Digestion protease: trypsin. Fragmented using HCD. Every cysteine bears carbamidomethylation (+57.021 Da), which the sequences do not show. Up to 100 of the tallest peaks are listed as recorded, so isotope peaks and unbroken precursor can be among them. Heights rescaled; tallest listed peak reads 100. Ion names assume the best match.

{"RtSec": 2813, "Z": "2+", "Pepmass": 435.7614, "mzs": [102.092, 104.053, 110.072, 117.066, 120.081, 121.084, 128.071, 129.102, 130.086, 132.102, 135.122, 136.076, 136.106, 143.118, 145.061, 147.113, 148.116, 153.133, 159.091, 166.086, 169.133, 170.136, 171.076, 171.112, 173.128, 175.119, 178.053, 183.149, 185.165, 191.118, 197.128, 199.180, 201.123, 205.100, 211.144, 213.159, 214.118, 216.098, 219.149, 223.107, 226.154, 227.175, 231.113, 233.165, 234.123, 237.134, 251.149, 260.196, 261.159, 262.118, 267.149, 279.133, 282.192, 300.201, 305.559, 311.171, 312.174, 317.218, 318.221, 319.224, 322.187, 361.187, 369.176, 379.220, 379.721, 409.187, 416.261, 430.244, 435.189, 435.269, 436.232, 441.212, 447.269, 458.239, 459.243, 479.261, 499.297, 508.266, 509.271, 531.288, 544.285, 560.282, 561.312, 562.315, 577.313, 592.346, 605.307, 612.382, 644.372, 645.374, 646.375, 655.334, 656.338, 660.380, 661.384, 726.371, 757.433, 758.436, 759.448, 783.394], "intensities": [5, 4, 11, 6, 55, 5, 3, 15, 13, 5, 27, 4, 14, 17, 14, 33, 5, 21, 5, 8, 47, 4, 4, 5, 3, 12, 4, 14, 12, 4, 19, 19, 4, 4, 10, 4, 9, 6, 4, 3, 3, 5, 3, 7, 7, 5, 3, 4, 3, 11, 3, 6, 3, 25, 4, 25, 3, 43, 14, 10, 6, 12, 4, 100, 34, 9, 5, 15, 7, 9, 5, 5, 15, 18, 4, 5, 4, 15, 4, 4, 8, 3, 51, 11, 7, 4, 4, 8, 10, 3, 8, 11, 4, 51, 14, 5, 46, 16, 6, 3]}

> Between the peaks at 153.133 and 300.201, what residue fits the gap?
Gap: 147.068 | Match: phenylalanine (F) | Residue mass: 147.068

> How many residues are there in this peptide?
It has 7 residues.

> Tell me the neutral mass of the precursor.
By the relation M = (m/z − 1.00728) × 2, M is 869.508 Da.

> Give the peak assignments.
{"120.08": "F immonium", "121.08": "F immonium M+1", "135.12": "y1-18", "136.11": "y1-17", "153.13": "y1", "183.15": "a2", "211.14": "b2", "282.19": "y2-18", "300.20": "y2", "311.17": "int(PVN)", "312.17": "int(PVN) M+1", "361.19": "int(VNF)", "379.22": "y6^2", "379.72": "y6^2 M+1", "409.19": "int(NFF)", "430.24": "y3-17", "447.27": "y3", "458.24": "int(PVNF)", "459.24": "int(PVNF) M+1", "544.29": "y4-17", "561.31": "y4", "562.32": "y4 M+1", "605.31": "int(PVNFF)", "660.38": "y5", "661.38": "y5 M+1", "757.43": "y6", "758.44": "y6 M+1"}

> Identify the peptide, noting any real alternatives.
LPVNFFK[Label:13C(6)]
Conf.: secure
Competing matches: none in contention

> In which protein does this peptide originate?
C->U-editing enzyme APOBEC-2 (Apobec2, Q9WV35), residues 47 to 53.

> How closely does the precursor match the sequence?
Error in ppm: -2.8 (calculated m/z 435.7626).